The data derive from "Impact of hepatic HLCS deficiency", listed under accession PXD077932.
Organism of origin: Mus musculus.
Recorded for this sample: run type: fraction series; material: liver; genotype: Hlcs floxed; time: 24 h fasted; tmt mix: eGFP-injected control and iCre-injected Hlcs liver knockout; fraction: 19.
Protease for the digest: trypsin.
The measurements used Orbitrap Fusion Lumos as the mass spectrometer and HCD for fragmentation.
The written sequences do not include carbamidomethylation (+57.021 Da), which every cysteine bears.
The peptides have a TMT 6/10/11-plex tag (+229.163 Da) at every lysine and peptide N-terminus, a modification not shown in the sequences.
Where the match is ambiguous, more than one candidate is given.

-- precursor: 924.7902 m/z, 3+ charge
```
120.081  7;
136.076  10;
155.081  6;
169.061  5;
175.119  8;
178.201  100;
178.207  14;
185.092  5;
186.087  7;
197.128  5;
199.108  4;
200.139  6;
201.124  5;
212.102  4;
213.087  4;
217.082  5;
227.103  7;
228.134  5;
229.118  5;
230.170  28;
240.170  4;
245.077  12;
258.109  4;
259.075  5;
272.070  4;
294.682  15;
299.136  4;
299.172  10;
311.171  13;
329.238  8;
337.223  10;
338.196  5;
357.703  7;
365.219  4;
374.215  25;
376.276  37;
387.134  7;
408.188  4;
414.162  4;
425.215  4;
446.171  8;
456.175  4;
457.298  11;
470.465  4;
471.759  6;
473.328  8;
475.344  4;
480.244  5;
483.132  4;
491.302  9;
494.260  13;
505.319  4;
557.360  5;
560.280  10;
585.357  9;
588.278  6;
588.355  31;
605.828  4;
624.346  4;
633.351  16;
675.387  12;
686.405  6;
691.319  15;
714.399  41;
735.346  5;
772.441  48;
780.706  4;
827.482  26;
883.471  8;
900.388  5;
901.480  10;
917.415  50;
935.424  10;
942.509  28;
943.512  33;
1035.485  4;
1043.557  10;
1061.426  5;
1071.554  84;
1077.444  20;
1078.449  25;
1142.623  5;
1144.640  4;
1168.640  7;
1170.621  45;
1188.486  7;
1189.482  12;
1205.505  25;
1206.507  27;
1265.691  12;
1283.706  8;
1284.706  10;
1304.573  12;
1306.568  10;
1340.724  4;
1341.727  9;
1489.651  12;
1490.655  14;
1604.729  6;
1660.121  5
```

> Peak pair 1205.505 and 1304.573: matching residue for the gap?
They sit 99.068 apart, and that matches valine (V) (residue mass 99.068).

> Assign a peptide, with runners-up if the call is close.
VQQEIDEVIGQVQCPEMADQAR - firm, 99%

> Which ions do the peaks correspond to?
175.12: y1, 230.17: cleaved tag, 299.17: int(IGQ), 329.24: b1, 374.22: y3, 387.13: int(CPE), 446.17: int(MADQ), 457.30: b2, 557.36: a3, 560.28: y5, 585.36: b3, 686.41: a4, 691.32: y6, 714.40: b4, 827.48: b5, 900.39: y8-NH3, 917.42: y8, 942.51: b6, 943.51: b6 isotope, 1043.56: a7, 1071.55: b7, 1077.44: y9, 1078.45: y9 isotope, 1142.62: a8, 1170.62: b8, 1188.49: y10-NH3, 1205.51: y10, 1206.51: y10 isotope, 1265.69: b9-H2O, 1283.71: b9, 1284.71: b9 isotope, 1304.57: y11, 1340.72: b10, 1489.65: y13, 1490.66: y13 isotope

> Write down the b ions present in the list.
b1, b2, b3, b4, b5, b6, b7, b8, b9 and b10.

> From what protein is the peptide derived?
Cytochrome P450 (Cyp2d22, Q9JKY7), residues 334 to 355.

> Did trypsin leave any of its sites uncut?
None present.